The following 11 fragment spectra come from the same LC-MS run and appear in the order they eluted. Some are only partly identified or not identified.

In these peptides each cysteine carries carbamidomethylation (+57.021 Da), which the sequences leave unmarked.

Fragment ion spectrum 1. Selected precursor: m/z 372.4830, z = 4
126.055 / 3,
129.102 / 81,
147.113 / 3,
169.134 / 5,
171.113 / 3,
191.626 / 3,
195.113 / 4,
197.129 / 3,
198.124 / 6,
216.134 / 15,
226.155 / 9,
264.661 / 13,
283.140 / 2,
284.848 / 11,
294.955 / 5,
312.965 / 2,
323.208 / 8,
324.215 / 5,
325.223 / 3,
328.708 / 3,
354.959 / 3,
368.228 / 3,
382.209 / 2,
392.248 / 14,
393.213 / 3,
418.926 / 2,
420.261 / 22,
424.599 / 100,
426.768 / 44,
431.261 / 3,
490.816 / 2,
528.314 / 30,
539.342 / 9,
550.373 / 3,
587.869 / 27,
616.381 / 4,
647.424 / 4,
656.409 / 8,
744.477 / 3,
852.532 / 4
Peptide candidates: {"SKPPPKPVKPGQVK": 0.99}
Peaks accounted for:
  424.60 y12+++
  129.10 y1-H2O
  426.77 y8++
  528.31 y5
  587.87 y11++
  420.26 int KPPP
  216.13 b2
  392.25 y11+++
  264.66 y5++
  284.85 y8+++
  539.34 y10++
  226.16 int KP
  323.21 int KPP
  656.41 y6
  198.12 b2-H2O
  169.13 int PV-CO
  852.53 y8
  647.42 int PPKPVK
  616.38 int PPPKPV
  195.11 int PP
  393.21 b4-NH3
  197.13 int PV
  328.71 y6++
  431.26 y4
  325.22 int KPV
  550.37 int PKPVK
  147.11 y1
  368.23 p-NH3++++
  382.21 int PGQV
  283.14 int PGQ
  490.82 y9++

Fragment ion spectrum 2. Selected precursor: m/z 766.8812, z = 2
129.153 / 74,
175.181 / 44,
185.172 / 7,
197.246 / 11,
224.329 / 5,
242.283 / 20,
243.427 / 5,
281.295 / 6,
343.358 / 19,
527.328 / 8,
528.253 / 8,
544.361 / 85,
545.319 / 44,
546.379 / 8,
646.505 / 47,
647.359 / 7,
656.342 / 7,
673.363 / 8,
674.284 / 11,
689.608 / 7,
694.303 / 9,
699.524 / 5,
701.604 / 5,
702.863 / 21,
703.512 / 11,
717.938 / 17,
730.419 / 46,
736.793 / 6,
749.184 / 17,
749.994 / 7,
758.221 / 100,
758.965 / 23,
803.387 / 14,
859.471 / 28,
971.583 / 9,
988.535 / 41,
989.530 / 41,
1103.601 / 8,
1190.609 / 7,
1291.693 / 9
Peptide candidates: {"KLTSDEEGEPSGKR": 0.60, "other": 0.40}
Peaks accounted for:
  803.39 b7
  673.36 y6
  656.34 y6-NH3

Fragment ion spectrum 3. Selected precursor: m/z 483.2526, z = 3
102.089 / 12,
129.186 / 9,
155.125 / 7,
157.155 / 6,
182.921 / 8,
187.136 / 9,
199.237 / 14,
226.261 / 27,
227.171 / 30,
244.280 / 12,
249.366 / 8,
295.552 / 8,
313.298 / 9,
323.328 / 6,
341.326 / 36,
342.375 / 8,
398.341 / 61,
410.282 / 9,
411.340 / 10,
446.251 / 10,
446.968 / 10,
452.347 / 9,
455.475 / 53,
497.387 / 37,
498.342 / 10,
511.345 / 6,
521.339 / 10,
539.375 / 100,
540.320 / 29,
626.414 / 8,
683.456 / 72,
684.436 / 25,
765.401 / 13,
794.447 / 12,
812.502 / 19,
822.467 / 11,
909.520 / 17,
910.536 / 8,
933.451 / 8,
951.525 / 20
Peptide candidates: {"KPSPEPEGEVGPPK": 0.60, "other": 0.40}
Peaks accounted for: none

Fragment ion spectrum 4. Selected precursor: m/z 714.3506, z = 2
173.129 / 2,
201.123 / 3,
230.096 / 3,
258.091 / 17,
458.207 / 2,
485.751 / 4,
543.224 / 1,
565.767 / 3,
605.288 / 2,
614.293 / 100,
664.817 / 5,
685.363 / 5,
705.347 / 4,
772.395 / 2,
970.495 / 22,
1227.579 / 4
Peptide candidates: {"VTPCPTSPSSPAAR": 0.90}
Peaks accounted for:
  614.29 y12++
  970.50 y10
  258.09 int PC
  664.82 y13++
  685.36 y7
  485.75 y10++
  1227.58 y12
  705.35 p-H2O++
  565.77 y11++
  230.10 int PC-CO
  201.12 b2
  605.29 y12-H2O++
  458.21 b4
  173.13 a2
  772.40 y8
  543.22 int PCPTS

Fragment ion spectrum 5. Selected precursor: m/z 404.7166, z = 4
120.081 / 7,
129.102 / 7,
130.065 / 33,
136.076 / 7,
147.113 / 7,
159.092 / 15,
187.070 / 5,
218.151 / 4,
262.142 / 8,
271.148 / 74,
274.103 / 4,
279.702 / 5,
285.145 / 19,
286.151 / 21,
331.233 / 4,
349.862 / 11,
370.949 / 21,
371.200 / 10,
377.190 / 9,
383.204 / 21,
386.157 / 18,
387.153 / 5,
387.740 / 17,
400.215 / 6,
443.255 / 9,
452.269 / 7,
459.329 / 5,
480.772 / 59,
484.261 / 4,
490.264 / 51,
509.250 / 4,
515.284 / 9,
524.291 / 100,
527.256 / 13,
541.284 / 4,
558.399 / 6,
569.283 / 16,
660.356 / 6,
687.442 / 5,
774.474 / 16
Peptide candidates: {"REPWSGESEVKIAK": 0.99}
Peaks accounted for:
  524.29 y10++
  480.77 y9++
  383.20 b3
  286.15 b2
  285.15 b4++
  387.74 y7++
  774.47 y7
  569.28 b4
  159.09 imm(W)
  349.86 y10+++
  515.28 y10-H2O++
  443.26 y8-H2O++
  147.11 y1
  129.10 y1-H2O
  558.40 y5
  400.22 p-H2O++++
  187.07 int GE
  279.70 y5++
  687.44 y6
  459.33 y4
  218.15 y2
  331.23 y3
  274.10 int SGE

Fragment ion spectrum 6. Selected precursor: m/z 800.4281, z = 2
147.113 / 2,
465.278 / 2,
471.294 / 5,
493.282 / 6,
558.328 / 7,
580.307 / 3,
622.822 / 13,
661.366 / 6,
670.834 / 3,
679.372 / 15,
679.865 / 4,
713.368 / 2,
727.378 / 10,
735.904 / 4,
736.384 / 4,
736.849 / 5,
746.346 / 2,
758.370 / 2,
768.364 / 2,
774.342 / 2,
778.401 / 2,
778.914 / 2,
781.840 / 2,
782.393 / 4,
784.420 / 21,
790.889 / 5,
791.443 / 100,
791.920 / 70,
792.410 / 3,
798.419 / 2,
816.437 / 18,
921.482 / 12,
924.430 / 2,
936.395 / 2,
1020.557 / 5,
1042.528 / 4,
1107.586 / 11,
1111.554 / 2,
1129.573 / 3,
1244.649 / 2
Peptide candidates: {"ELLHSVHPESPNLK": 0.99}
Peaks accounted for:
  791.92 p-NH3++
  784.42 y7
  816.44 b7
  679.37 b6
  622.82 y11++
  921.48 y8
  1107.59 y10
  727.38 b13++
  558.33 y5
  493.28 b4
  661.37 b6-H2O
  471.29 y4
  1020.56 y9
  735.90 y13++
  1042.53 b9
  1129.57 b10
  580.31 b5
  670.83 b12++
  798.42 b7-H2O
  147.11 y1
  1244.65 y11
  1111.55 b10-H2O

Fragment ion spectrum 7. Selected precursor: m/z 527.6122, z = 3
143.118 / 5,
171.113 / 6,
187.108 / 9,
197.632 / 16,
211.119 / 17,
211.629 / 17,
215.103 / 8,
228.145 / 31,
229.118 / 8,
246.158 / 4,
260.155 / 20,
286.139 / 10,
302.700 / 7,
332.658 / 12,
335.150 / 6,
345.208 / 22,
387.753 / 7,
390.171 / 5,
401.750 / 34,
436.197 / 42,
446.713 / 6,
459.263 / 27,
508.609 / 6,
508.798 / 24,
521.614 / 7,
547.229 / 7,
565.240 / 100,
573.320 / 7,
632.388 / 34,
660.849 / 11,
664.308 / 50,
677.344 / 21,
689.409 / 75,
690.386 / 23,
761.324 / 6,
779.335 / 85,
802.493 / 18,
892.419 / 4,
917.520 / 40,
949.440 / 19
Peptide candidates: {"ARPPPLGLDVETCR": 0.99}
Peaks accounted for:
  565.24 y4
  779.34 y6
  689.41 b7
  664.31 y5
  436.20 y3
  917.52 b9
  401.75 b8++
  632.39 b6
  228.15 b2
  459.26 b9++
  508.80 b10++
  345.21 b7++
  677.34 y12++
  260.16 b5++
  949.44 y8
  802.49 b8
  211.12 b2-NH3
  211.63 b4++
  332.66 y5++
  286.14 int GLD
  187.11 int DV-CO
  229.12 int LD
  215.10 int DV
  573.32 b11++
  547.23 y4-H2O
  335.15 y2
  171.11 int LG
  446.71 y7++
  761.32 y6-H2O
  390.17 y6++
  143.12 int LG-CO
  892.42 y7

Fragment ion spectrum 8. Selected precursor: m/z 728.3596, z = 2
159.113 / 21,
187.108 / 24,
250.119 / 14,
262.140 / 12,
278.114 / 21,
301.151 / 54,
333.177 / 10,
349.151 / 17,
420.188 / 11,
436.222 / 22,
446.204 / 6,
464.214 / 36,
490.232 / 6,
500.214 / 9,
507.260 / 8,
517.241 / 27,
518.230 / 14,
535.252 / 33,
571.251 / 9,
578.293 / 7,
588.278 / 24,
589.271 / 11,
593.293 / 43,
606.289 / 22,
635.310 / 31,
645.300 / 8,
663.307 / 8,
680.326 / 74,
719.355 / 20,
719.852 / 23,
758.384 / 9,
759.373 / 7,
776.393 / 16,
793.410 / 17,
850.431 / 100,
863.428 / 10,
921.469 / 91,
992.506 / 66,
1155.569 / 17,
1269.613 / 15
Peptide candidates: {"SVNYAAGLSPYADK": 0.99}
Peaks accounted for:
  850.43 y8
  921.47 y9
  680.33 y6
  992.51 y10
  301.15 b3
  593.29 y5
  464.21 b4
  535.25 b5
  635.31 y12++
  517.24 b5-H2O
  588.28 b6-H2O
  187.11 b2
  719.85 p-NH3++
  606.29 b6
  436.22 a4
  278.11 int NY
  159.11 a2
  719.36 p-H2O++
  349.15 int NYA
  1155.57 y11
  793.41 y7
  776.39 b8
  1269.61 y12
  518.23 b5-NH3
  250.12 int NY-CO
  262.14 y2
  420.19 int NYAA
  863.43 b9
  333.18 y3
  758.38 b8-H2O
  663.31 b7
  507.26 a5
  645.30 b7-H2O
  759.37 b8-NH3
  578.29 y11++
  446.20 b4-H2O

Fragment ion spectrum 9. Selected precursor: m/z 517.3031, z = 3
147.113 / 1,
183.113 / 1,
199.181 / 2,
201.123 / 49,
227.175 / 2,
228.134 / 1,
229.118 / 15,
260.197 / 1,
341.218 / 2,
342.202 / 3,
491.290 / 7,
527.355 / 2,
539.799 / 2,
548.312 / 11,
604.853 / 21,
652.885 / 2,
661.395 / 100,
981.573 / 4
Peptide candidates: {"DILLNPDKNPGLIK": 0.99}
Peaks accounted for:
  661.40 y12++
  201.12 a2
  604.85 y11++
  229.12 b2
  548.31 y10++
  491.29 y9++
  981.57 y9
  342.20 b3
  341.22 int LLN
  227.18 int IL
  527.36 y5
  652.89 y12-NH3++
  539.80 y10-NH3++
  199.18 int IL-CO
  147.11 y1
  260.20 y2
  228.13 int LN

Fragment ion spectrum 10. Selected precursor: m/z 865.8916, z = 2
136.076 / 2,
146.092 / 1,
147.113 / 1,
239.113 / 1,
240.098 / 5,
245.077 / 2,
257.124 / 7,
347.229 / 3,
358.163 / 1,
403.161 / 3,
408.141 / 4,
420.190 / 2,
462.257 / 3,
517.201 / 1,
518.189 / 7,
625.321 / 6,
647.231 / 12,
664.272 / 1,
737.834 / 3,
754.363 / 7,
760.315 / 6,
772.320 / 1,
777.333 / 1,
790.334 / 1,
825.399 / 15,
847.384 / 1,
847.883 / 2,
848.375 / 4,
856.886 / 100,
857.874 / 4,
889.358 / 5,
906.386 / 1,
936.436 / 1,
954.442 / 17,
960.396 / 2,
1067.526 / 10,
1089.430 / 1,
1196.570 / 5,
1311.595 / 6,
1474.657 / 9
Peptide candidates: {"QQYDELEAEYDSLK": 0.99}
Peaks accounted for:
  856.89 p-H2O++
  954.44 y8
  825.40 y7
  647.23 b5-NH3
  1067.53 y9
  1474.66 y12
  518.19 b4-NH3
  257.12 b2
  754.36 y6
  760.32 b6-NH3
  1311.60 y11
  625.32 y5
  240.10 b2-NH3
  1196.57 y10
  889.36 b7-NH3
  408.14 int YDE
  403.16 b3-NH3
  737.83 y12++
  462.26 y4
  347.23 y3
  960.40 b8-NH3
  136.08 imm(Y)
  245.08 int DE
  420.19 b3
  147.11 y1
  239.11 b2-H2O
  906.39 b7
  517.20 b4-H2O
  936.44 y8-H2O
  1089.43 b9-NH3
  358.16 int DEL

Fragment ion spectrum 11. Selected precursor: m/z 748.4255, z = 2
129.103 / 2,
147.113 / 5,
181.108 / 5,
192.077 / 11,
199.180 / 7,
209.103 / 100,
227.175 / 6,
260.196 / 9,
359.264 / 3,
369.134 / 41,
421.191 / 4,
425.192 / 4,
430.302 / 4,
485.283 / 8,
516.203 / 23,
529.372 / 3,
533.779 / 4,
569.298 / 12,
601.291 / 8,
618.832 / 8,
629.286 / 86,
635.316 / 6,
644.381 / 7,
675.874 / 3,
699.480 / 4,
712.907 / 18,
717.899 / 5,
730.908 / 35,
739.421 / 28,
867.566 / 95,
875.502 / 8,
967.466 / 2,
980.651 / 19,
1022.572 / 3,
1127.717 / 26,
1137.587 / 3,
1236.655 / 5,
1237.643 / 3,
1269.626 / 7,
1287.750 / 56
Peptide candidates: {"AHCFLPAGIVAVLK": 0.99}
Peaks accounted for:
  209.10 b2
  867.57 y9
  629.29 b5
  1287.75 y12
  369.13 b3
  739.42 p-H2O++
  1127.72 y11
  516.20 b4
  980.65 y10
  712.91 y13++
  569.30 b11++
  260.20 y2
  601.29 a5
  618.83 b12++
  644.38 y12++
  181.11 a2
  147.11 y1
  1236.66 b12
  421.19 int CFL
  533.78 b10++
  699.48 y7
  430.30 y4
  529.37 y5
  359.26 y3
  1137.59 b11
  129.10 y1-H2O

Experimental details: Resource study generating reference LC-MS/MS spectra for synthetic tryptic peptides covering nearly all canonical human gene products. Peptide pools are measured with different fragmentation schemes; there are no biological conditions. Experimental condition: run type: standard. The fragments were produced by HCD. Material: synthetic peptides.